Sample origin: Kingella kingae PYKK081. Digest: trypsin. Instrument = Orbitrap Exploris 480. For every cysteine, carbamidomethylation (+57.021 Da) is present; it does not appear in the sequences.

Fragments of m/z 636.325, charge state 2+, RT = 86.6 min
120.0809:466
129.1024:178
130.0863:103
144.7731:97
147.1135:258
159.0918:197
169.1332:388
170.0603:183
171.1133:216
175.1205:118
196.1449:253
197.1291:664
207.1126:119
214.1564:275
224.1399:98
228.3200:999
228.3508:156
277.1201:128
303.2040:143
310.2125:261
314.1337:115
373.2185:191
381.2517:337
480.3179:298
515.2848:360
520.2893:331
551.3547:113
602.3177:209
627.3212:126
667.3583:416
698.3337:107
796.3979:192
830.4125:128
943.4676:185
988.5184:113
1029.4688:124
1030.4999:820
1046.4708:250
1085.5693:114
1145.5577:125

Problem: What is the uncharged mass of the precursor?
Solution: (m/z − 1.00728) × 2 = 1270.635 Da.

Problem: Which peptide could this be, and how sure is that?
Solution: QLSFEFFPTR (99%)

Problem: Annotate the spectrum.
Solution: [(120.0809, "imm(F)"), (175.1205, "y1"), (214.1564, "a2"), (224.1399, "b2-18"), (373.2185, "y3"), (520.2893, "y4"), (627.3212, "p-18^2"), (667.3583, "y5"), (796.3979, "y6"), (943.4676, "y7"), (1030.4999, "y8")]
Looks chimeric with: LGIPVIAVVDTNNSPDGVK [z=3] - y1 147.1135, b2 171.1133, y3 303.2040, b4 381.2517, b5 480.3179, y5 515.2848, y6 602.3177, y10 1046.4708